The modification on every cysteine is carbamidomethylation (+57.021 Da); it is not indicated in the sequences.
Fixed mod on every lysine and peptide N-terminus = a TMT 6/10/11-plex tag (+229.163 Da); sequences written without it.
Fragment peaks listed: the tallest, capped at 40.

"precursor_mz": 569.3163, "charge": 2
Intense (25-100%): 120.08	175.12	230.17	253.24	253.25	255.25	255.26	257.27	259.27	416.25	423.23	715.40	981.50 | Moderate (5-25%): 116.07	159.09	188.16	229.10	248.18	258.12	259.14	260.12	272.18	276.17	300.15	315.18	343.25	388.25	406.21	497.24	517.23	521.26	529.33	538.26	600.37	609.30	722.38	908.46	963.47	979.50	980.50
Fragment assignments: 175.12: y1 +R, 276.17: y2 +T, 423.23: y3 +F, 538.26: y4 +D, 609.30: y5 +A, 722.38: y6 +I, 416.25: b1 +W, 529.33: b2 +I, 600.37: b3 +A, 715.40: b4 +D, 259.14: y2-NH3, 406.21: y3-NH3, 388.25: a1, 300.15: IAD internal, 120.08: imm F, 159.09: imm W, 230.17: intact tag
Peptide candidates:
1. WIADFTR [99%]
Modified residues: only the fixed ones
Molecular formula: C51[13C]4H81N12[15N]O13
Precursor mass error: -0.1 ppm
From protein: Alpha-N-acetylglucosaminidase (MGAL_10B084829, A0A8B6D2W7)
Taxon: Mytilus galloprovincialis
Observed mass: 1136.618 Da
Residues the ladder does not order: none

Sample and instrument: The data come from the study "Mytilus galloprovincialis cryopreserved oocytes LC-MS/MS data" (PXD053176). Organism: Mytilus galloprovincialis. The sample: material: oocytes; multiplexed conditions: seawater control, DMSO 1.5 M, ethylene glycol 1.5 M, each cryoprotectant with flash freezing or monitored slow freezing; fraction: 7. Enzyme: trypsin. Spectrometer: LTQ Orbitrap Elite.